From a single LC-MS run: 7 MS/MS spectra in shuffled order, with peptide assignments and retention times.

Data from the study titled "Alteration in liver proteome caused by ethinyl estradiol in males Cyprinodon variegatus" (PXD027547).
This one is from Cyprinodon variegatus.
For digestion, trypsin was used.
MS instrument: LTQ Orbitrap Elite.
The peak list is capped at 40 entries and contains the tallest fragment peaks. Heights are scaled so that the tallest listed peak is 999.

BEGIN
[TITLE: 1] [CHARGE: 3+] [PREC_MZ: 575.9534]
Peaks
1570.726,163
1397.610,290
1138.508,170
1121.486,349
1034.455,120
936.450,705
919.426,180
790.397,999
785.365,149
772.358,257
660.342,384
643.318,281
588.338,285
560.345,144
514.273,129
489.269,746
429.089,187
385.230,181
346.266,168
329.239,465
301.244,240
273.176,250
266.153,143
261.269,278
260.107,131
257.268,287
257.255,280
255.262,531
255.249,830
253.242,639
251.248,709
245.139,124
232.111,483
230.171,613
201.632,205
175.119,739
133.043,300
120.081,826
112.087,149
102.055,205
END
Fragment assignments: y(1) (175.12); y(3)^2 (201.63); y(4)^2 (266.15); y(5) (660.34); y(7) (936.45); y(9) (1138.51); y(11) (1397.61); b(1) (329.24); b(2) (489.27); b(3) (588.34); b(5) (790.40); y(3)-NH3 (385.23); y(4)-NH3 (514.27); y(5)-NH3 (643.32); y(6)-NH3 (772.36); y(7)-NH3 (919.43); y(8)-NH3 (1034.46); y(9)-NH3 (1121.49); a(1) (301.24); a(3) (560.35); internal-C[Carbamidomethyl]V-CO (232.11); internal-C[Carbamidomethyl]V (260.11); immonium E (102.06); immonium R-NH3 (112.09); immonium F (120.08); immonium C(cam) (133.04); tag ion (230.17)
Peptide matches:
1) [TMT6plex]-VC[Carbamidomethyl]VSDFEEEARR 99%
Retention time: 93.4 min

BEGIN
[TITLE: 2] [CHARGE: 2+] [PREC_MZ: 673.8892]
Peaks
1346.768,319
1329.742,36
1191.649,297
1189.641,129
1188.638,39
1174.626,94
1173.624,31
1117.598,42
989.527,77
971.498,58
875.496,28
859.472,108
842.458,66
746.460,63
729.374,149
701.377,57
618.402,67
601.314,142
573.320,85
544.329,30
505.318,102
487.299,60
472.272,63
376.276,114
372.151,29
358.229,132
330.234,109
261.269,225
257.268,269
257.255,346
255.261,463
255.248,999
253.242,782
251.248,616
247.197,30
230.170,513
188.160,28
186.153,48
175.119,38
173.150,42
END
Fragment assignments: y(1) (376.28); y(2) (505.32); y(3) (618.40); y(4) (746.46); y(5) (875.50); b(1) (358.23); b(2) (472.27); b(3) (601.31); b(4) (729.37); b(5) (842.46); b(6) (971.50); a(1) (330.23); a(3) (573.32); a(4) (701.38); precursor (1346.77); tag ion (230.17)
Peptide matches:
1) [TMT6plex]-QNEQLEK[TMT6plex] 99%
Retention time: 62.3 min

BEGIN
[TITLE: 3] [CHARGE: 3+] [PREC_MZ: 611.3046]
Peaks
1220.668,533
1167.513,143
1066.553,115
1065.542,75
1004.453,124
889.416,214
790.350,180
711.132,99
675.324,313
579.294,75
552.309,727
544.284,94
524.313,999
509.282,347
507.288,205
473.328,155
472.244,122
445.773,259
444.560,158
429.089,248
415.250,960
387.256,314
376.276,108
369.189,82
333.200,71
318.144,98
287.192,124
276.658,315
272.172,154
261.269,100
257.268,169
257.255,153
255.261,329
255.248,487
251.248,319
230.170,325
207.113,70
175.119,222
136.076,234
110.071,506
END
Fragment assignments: y(1) (175.12); y(2) (272.17); y(5) (544.28); y(6) (675.32); y(7) (790.35); y(8) (889.42); y(9) (1004.45); y(10) (1167.51); b(1) (287.19); b(2) (415.25); b(3) (552.31); b(3)^2 (276.66); b(4)^2 (333.20); b(6)^2 (472.24); b(8)^2 (579.29); y(3)-NH3 (369.19); a(2) (387.26); a(3) (524.31); immonium H (110.07); immonium Y (136.08); tag ion (230.17)
Peptide matches:
1) [TMT6plex]-GQHIYDVDMSANPR 99%
Retention time: 80.2 min

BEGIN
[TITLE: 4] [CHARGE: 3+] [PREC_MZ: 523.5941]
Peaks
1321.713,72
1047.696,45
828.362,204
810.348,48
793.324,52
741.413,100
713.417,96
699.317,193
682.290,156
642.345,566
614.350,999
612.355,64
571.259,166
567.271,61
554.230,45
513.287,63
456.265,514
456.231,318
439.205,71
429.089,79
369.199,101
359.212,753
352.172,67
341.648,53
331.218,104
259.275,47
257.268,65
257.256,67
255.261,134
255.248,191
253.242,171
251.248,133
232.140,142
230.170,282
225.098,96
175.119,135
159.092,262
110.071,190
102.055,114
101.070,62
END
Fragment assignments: y(1) (175.12); y(2) (232.14); y(3) (369.20); y(4) (456.23); y(5) (571.26); y(6) (699.32); y(7) (828.36); b(1) (359.21); b(2) (456.27); b(3) (642.35); b(4) (741.41); y(3)-NH3 (352.17); y(4)-NH3 (439.21); y(5)-NH3 (554.23); y(6)-NH3 (682.29); y(6)-NH3^2 (341.65); y(7)-H2O (810.35); a(1) (331.22); a(3) (614.35); a(4) (713.42); internal-SH (225.10); immonium Q (101.07); immonium E (102.06); immonium H (110.07); immonium W (159.09); tag ion (230.17)
Peptide matches:
1) [TMT6plex]-EPWVEQDSHGR 99%
Retention time: 66.9 min

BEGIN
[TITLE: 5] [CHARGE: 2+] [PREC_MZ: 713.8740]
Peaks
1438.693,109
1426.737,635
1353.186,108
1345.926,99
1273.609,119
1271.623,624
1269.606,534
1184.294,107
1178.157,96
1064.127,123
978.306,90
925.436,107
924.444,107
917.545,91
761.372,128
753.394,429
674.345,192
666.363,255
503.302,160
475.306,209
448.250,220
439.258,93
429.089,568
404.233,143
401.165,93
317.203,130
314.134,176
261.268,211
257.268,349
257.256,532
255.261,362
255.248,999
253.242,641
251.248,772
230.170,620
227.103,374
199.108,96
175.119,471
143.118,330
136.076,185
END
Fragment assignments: y(1) (175.12); y(4) (448.25); y(6) (674.35); y(7) (761.37); y(8) (924.44); b(1) (317.20); b(2) (404.23); b(3) (503.30); b(4) (666.36); b(5) (753.39); a(3) (475.31); precursor (1426.74); internal-SPE (314.13); internal-SPES (401.17); immonium Y (136.08); tag ion (230.17)
Peptide matches:
1) [TMT6plex]-SSVYSPESSVR 99%
Retention time: 70.3 min

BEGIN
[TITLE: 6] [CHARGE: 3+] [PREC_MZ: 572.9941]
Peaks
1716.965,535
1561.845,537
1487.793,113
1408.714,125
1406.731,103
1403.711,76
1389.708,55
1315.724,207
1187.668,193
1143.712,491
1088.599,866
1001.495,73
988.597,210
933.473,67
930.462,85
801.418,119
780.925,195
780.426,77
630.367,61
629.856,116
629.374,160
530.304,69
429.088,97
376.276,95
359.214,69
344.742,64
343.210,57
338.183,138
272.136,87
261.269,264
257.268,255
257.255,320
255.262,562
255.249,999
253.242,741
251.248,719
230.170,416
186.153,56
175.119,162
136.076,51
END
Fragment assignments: y(1) (175.12); y(5) (530.30); y(6) (629.37); y(8) (801.42); y(9) (930.46); y(10) (1001.50); b(1) (359.21); b(6) (1088.60); b(7) (1187.67); b(8)^2 (629.86); b(9) (1315.72); y(2)-NH3 (272.14); precursor (1716.97); tag ion (230.17)
Peptide matches:
1) [TMT6plex]-EK[TMT6plex]AEGDVAGLNR 99%
Retention time: 67.7 min

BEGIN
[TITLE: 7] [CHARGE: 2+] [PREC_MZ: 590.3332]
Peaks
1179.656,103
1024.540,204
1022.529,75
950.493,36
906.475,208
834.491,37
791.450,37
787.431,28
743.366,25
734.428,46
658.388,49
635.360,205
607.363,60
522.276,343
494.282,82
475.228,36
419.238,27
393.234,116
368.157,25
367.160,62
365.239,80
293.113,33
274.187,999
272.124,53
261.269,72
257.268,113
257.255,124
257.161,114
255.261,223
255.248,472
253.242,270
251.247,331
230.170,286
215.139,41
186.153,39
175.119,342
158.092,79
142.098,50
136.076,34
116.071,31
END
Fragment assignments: y(1) (175.12); y(2) (274.19); y(6) (658.39); y(7) (787.43); b(1) (393.23); b(2) (522.28); b(3) (635.36); b(4) (734.43); b(5) (791.45); b(6) (906.48); y(1)-NH3 (158.09); y(2)-NH3 (257.16); a(1) (365.24); a(2) (494.28); a(3) (607.36); precursor (1179.66); internal-VGD (272.12); immonium Y (136.08); tag ion (230.17)
Peptide matches:
1) [TMT6plex]-YEIVGDVR 99%
Retention time: 95.1 min